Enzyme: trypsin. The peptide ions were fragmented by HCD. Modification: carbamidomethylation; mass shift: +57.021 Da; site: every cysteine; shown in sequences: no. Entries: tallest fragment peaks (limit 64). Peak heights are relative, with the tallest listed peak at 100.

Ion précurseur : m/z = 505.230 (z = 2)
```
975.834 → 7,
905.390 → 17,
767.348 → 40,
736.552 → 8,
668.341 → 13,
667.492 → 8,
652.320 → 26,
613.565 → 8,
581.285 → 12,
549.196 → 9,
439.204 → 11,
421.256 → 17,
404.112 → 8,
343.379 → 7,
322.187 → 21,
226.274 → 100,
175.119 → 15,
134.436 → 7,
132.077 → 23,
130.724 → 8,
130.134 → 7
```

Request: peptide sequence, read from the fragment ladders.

The 2+ precursor at m/z 505.230 corresponds to a neutral mass of 1008.445 Da.

Stepping through the y ions from the C-terminus, beginning from water plus a proton (19.018):
y1 175.119: +156.101 = R
y2 322.187: +147.068 = F
y3 421.256: +99.069 = V
y4 581.285: +160.029 = C(+57.02)
y5 652.320: +71.035 = A
y6 767.348: +115.028 = D
Gap from the last y ion to MH+: 242.10 = a gap that may be N + Q (this step gives no order)

So far the sequence reads <242.10>DACVFR, with masses in place of the unread parts.

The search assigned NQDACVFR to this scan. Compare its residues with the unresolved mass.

The gap of 242.10 is NQ, calculated 242.102.
The peptide's calculated mass is 1008.445 Da.

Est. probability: 0.99
Labelled peaks: y1 (175.12), y2 (322.19), y3 (421.26), y4 (581.29), y5 (652.32), y6 (767.35), y7-H2O(2+) (439.20)